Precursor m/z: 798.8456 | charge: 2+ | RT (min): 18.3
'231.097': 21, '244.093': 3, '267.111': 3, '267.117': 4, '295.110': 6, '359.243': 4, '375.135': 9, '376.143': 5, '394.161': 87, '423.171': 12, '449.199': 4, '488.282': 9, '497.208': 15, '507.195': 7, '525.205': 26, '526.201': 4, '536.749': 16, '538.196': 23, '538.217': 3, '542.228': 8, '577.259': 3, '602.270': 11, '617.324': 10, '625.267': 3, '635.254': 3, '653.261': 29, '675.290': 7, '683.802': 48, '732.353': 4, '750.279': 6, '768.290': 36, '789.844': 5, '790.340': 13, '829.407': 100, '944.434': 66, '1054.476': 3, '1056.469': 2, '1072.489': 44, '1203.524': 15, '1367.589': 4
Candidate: TEYMQDPDEEALR
Assignment confidence: near certain, 99%
Modified residues: none; Precursor error: -0.4 ppm; Matched intensity: 95%; Backbone bonds with an ion: 9 of 12; Protein match: LIM domain-binding protein 3 (Ldb3, Q9JKS4); Position in protein: 281-293; Taxon: Mus musculus; Measured neutral mass: 1595.677 Da; Order not shown by the fragments: T1-E2, A11-R13
What each peak is:
'231.097': 21 "b(2)", '244.093': 3 "int QD", '267.111': 3 "?", '267.117': 4 "int YM-28", '295.110': 6 "int YM", '359.243': 4 "y(3)", '375.135': 9 "int MQD", '376.143': 5 "?", '394.161': 87 "b(3)", '423.171': 12 "int YMQ", '449.199': 4 "?", '488.282': 9 "y(4)", '497.208': 15 "a(4)", '507.195': 7 "b(4)-18", '525.205': 26 "b(4)", '526.201': 4 "?", '536.749': 16 "y(9)^2", '538.196': 23 "int YMQD", '538.217': 3 "?", '542.228': 8 "?", '577.259': 3 "?", '602.270': 11 "y(10)^2", '617.324': 10 "y(5)", '625.267': 3 "a(5)", '635.254': 3 "b(5)-18", '653.261': 29 "b(5)", '675.290': 7 "y(11)-17^2", '683.802': 48 "y(11)^2", '732.353': 4 "y(6)", '750.279': 6 "b(6)-18", '768.290': 36 "b(6)", '789.844': 5 "parent-18^2", '790.340': 13 "parent-17^2", '829.407': 100 "y(7)", '944.434': 66 "y(8)", '1054.476': 3 "y(9)-18", '1056.469': 2 "?", '1072.489': 44 "y(9)", '1203.524': 15 "y(10)", '1367.589': 4 "?"

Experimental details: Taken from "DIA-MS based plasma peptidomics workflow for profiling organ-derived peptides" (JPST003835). Derived from Mus musculus. Experimental condition: material: muscle; extract: endogenous peptide extract. The experiment did not involve protease digestion of the sample. Mass spectrometer: timsTOF HT.